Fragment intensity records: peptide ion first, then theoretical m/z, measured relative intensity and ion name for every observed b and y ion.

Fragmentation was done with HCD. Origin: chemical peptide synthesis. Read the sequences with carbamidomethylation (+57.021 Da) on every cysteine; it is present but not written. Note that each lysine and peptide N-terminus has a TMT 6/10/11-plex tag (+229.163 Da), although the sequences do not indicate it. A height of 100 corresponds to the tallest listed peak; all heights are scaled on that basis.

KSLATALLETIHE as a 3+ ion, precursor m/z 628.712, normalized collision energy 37
285.119[66](y2+) 294.218[1](b1++) 337.734[4](b2++) 394.276[5](b3++)
398.203[3](y3+) 429.794[7](b4++) 480.318[16](b5++) 499.251[3](y4+)
515.837[63](b6++) 572.379[100](b7++) 587.428[1](b1+) 628.921[50](b8++)
693.442[52](b9++) 743.966[18](b10++) 787.544[2](b3+) 858.581[2](b4+)
959.629[1](b5+) 1030.666[6](b6+) 1143.750[5](b7+) 1256.834[2](b8+)

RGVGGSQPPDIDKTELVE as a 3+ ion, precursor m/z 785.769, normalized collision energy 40
148.060[14](y1+) 193.639[1](b1++) 247.129[13](y2+) 300.195[2](b4++)
328.706[3](b5++) 372.222[13](b6++) 386.271[11](b1+) 436.251[100](b7++)
443.293[2](b2+) 484.777[29](b8++) 533.304[3](b9++) 542.361[2](b3+)
590.817[47](b10++) 599.383[3](b4+) 647.359[3](b11++) 656.404[7](b5+)
704.873[10](b12++) 742.906[12](y11++) 743.436[30](b6+) 871.495[70](b7+)
883.502[3](b13++) 934.026[3](b14++) 947.561[13](y6+) 968.547[3](b8+)
998.547[11](b15++) 1055.089[3](b16++) 1062.588[8](y7+) 1175.672[6](y8+)
1180.627[9](b10+) 1290.699[3](y9+) 1387.752[9](y10+) 1408.738[6](b12+)
1484.805[3](y11+)

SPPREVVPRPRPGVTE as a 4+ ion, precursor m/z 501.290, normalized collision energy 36
148.060[81](y1+) 249.108[66](y2+) 317.202[87](b1+) 334.208[30](b4++)
398.729[19](b5++) 414.255[7](b2+) 416.586[100](b9+++) 448.264[27](b6++)
497.798[66](b7++) 500.970[24](b11+++) 502.251[10](y5+) 504.783[25](y9++)
546.324[15](b8++) 552.328[12](b13+++) 554.317[19](y10++) 562.653[28](y15+++)
585.351[15](b14+++) 603.851[61](y11++) 668.373[63](y12++) 755.405[57](y7+)

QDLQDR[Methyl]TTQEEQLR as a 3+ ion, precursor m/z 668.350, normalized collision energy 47
175.119[81](y1+) 288.203[12](y2+) 358.229[27](b1+) 416.262[22](y3+)
473.256[100](b2+) 500.275[3](b6++) 545.304[20](y4+) 550.799[3](b7++)
586.340[20](b3+) 587.812[12](y9++) 601.322[5](b8++) 665.352[7](b9++)
674.347[13](y5+) 714.398[10](b4+) 729.873[8](b10++) 765.897[5](y12++)
794.394[4](b11++) 802.405[11](y6+) 829.425[17](b5+) 903.453[15](y7+)
1004.501[11](y8+)

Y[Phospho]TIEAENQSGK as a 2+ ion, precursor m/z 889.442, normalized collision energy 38
376.276[51](y1+) 433.297[80](y2+) 473.200[95](b1+) 520.329[88](y3+)
574.248[76](b2+) 648.388[36](y4+) 687.332[50](b3+) 762.431[64](y5+)
816.374[100](b4+) 887.411[49](b5+) 891.473[45](y6+) 962.510[64](y7+)
1016.454[41](b6+) 1091.553[44](y8+) 1130.497[22](b7+) 1204.637[15](y9+)
1258.555[15](b8+) 1305.685[22](y10+) 1345.587[4](b9+) 1402.609[5](b10+)